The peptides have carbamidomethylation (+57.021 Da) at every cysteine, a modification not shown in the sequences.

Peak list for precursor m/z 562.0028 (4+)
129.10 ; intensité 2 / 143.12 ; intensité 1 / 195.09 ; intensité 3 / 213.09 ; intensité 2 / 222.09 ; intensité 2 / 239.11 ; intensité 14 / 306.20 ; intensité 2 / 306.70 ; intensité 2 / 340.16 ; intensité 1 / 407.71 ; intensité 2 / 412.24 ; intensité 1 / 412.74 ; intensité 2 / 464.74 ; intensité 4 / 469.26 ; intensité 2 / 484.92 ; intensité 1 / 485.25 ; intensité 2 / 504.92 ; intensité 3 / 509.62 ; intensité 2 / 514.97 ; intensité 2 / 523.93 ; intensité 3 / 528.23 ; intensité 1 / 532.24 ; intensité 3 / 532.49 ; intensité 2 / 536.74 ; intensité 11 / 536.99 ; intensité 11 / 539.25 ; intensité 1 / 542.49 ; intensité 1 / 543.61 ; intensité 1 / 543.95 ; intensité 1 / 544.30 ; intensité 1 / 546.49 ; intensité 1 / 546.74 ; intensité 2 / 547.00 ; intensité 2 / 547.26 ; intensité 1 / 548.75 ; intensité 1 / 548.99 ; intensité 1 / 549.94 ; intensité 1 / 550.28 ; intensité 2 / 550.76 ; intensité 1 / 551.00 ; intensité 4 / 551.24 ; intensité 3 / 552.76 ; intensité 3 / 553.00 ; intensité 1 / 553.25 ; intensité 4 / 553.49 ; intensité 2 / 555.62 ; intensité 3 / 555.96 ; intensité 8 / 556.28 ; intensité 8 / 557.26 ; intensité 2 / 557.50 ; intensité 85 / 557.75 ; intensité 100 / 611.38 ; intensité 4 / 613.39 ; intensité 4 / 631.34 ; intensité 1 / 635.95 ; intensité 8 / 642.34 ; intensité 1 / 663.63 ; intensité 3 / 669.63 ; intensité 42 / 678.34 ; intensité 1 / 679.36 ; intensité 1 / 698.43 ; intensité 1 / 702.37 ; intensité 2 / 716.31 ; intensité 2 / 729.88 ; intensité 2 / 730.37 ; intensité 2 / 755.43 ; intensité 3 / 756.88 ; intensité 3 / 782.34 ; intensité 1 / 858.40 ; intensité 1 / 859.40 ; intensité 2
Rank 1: THTGERPFECSECGKFFR
Est. probability: 90%
Chemical formula: C96H141N29O30S2 | Calculated monoisotopic mass: 2243.9841 Da | Error: -0.9 ppm | Explained intensity: 68% | Bond coverage: 6 of 17 | Observed mass: 2243.982 Da
Matched peaks: 557.75 [p-NH3⁴⁺], 557.50 [p-H2O⁴⁺], 669.63 [y16³⁺], 239.11 [b2], 536.74 [y17⁴⁺], 536.99 [y17⁴⁺+i], 635.95 [y15³⁺], 407.71 [y6²⁺], 716.31 [b12²⁺], 469.26 [y3], 340.16 [b3], 782.34 [y12²⁺]

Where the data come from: The method of fragmentation was HCD. The peptides are synthetic standards.